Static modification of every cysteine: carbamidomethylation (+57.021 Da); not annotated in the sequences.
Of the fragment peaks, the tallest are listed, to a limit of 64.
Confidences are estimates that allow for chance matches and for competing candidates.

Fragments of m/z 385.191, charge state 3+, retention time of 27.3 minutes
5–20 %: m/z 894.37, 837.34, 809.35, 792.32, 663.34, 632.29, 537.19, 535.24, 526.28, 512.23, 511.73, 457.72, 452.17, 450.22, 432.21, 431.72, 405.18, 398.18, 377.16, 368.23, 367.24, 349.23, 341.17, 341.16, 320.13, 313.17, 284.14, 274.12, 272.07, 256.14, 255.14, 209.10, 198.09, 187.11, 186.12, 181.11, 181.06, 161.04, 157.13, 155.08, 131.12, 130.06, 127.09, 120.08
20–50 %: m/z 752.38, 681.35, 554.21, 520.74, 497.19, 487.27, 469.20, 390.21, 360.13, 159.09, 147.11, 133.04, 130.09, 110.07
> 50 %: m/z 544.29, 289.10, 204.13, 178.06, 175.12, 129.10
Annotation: 147.11 -> y_1+ +K; 204.13 -> y_2+ +G; 390.21 -> y_3+ +W; 487.27 -> y_4+ +P; 544.29 -> y_5+ +G; 681.35 -> y_6+ +H; 341.17 -> y_6++; 752.38 -> y_7+ +A; 520.74 -> y_9++ +CQ; 274.12 -> b_2+ +IC; 129.10 -> y_1-H2O+; 130.09 -> y_1-NH3+; 186.12 -> y_2-H2O+; 187.11 -> y_2-NH3+; 432.21 -> y_8-NH3++; 512.23 -> y_9-NH3++; 127.09 -> GP-CO internal; 155.08 -> GP internal; 181.11 -> AH-CO internal; 209.10 -> AH internal; 256.14 -> PW-CO internal; 284.14 -> PW internal; 289.10 -> CQ internal; 341.16 -> GPW internal; 360.13 -> CQA internal; 398.18 -> GPWG internal; 497.19 -> CQAH internal; 110.07 -> H immonium; 133.04 -> C(cam) immonium; 159.09 -> W immonium
Ranked matches: {"ICQAHGPWGK": "99%"}
Mods: only the fixed ones
Elemental formula: C51H76N16O13S
Calculated mass: 1152.5498 Da
Matched intensity: 64%
Backbone bonds with an ion: 9 of 9
From protein: Basement membrane-specific heparan sulfate proteoglycan core protein (HSPG2, P98160)
Protein positions: 3465-3474
Protein's organism: Homo sapiens
Order not shown by the fragments: none

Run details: The specimen is from Homo sapiens. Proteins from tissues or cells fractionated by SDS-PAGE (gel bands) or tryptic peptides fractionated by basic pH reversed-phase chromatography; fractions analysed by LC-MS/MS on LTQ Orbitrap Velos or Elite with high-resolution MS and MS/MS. Recorded for this sample: clinical group: histologically normal; time: adult; material: urinary bladder; extract: basic reversed-phase peptide fractionation; method: basic reversed-phase fractionation, LTQ Orbitrap Elite; fraction: 11. Method used for fragmentation: HCD.